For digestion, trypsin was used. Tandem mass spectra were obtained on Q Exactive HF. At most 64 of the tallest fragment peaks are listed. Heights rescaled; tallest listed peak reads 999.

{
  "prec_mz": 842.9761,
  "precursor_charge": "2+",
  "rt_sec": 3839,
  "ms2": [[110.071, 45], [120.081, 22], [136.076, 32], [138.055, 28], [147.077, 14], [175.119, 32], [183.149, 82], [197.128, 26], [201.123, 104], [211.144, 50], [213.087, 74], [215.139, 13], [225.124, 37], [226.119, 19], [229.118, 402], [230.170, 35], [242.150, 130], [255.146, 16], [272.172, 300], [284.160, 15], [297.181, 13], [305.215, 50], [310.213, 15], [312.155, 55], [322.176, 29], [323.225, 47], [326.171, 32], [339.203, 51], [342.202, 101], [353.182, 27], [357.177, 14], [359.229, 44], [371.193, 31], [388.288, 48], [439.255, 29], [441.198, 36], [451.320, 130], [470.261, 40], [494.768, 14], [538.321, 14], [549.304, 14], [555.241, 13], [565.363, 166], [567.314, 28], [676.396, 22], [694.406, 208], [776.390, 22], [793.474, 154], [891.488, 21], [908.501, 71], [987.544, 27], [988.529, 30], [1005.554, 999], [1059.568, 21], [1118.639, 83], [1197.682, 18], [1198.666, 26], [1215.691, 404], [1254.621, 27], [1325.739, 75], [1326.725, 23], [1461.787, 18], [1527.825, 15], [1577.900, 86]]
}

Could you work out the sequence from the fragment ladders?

Neutral mass 1683.938 Da (precursor m/z 842.9761, 2+).

The y ladder begins at 19.018 (water plus a proton) and is read from the C-terminus:
y1 451.320: +432.302 = K(+304.21)
y2 565.363: +114.043 = N
y3 694.406: +129.043 = E
y4 793.474: +99.068 = V
y5 908.501: +115.027 = D
y6 1005.554: +97.053 = P
y7 1118.639: +113.085 = L/I
y8 1215.691: +97.052 = P
MH+ minus the last y ion: 469.25 = an unread stretch

b series | from N-terminus | start H+ (1.007):
b2 229.118: +228.111 = a gap that may be D + L/I, or E + V, or M + P (this step gives no order)
b3 342.202: +113.084 = L/I
b4 470.261: +128.059 = Q
b5 567.314: +97.053 = P

Combined: [228.111]LQPLPDVENK[TMTpro]. These steps give only the mass of each gap. Each L may be isoleucine.

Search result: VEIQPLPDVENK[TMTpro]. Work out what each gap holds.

VE accounts for the 228.111 gap (calc. 228.111).
The peptide's calculated mass is 1683.937 Da.

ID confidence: 0.99
Matched peaks: 183.149 (int. PL-CO), 201.123 (a2), 211.144 (int. PL), 213.087 (int. PD), 226.119 (int. QP), 229.118 (b2), 242.150 (int. IQ), 305.215 (cleaved tag), 312.155 (int. PDV), 326.171 (int. LPD), 339.203 (int. IQP), 342.202 (b3), 353.182 (int. EIQ-H2O), 371.193 (int. EIQ), 441.198 (int. PDVE), 451.320 (y1), 470.261 (b4), 494.768 (y6-NH3(2+)), 549.304 (b5-H2O), 555.241 (int. PDVEN), 565.363 (y2), 567.314 (b5), 676.396 (y3-H2O), 694.406 (y3), 793.474 (y4), 908.501 (y5), 987.544 (y6-H2O), 988.529 (y6-NH3), 1005.554 (y6), 1118.639 (y7), 1197.682 (y8-H2O), 1198.666 (y8-NH3), 1215.691 (y8), 1325.739 (y9-H2O), 1326.725 (y9-NH3)